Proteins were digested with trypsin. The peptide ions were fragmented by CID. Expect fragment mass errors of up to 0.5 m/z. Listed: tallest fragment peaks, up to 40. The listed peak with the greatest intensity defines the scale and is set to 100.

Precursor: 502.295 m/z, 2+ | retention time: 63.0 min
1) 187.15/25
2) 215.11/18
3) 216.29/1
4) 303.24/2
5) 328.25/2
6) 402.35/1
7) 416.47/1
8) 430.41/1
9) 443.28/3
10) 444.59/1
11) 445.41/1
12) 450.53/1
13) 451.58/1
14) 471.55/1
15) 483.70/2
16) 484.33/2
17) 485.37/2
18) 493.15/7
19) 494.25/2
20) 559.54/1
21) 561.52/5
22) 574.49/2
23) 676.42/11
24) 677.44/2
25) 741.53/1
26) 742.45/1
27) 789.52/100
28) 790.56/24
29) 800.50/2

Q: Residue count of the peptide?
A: 9 residues in total.

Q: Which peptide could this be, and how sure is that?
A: TIIDPFIGK (99%)

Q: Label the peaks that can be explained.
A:
789.52,y7
187.15,a2 or y2-NH3
790.56,y7 13C
215.11,b2
676.42,y6
561.52,y5
443.28,b4
328.25,b3
677.44,y6 13C
800.50,b7

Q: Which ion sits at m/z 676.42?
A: m/z 676.42 is y6: the last 6 residues (DPFIGK), charge 1+.

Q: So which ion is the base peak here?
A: The peak at m/z 789.52 is the ion y7, which here means the last 7 residues (IDPFIGK), charge 1+.

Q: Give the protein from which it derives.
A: Elongation factor G (SAMN02745229_02341, A0A1M5ZJ88, Butyrivibrio fibrisolvens), residues 310 to 318.